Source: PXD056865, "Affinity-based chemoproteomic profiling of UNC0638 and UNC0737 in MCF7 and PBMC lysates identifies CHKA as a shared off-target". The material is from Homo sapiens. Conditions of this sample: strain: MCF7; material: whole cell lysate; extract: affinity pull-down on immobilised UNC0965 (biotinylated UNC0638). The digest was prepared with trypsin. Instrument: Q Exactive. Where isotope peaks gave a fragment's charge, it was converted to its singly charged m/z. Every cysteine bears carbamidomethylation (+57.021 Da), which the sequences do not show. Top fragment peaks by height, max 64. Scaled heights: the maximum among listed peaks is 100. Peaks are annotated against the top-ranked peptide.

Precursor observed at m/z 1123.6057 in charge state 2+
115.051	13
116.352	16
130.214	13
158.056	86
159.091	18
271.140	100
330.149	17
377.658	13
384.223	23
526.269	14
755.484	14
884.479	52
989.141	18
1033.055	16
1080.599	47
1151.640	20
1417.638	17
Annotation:
ion	m/z
y8	884.48
y10 +PV	1080.60
y11 +A	1151.64
b1 +[Carbamyl]-N	158.06
b2 +I	271.14
b3 +L	384.22
internal PMT	330.15
internal PMTPV	526.27
imm. W	159.09
Peptide candidates:
1) [Carbamyl]-NILPMTPVWAPVPNLNADLK: 40%
2) anything else: 60%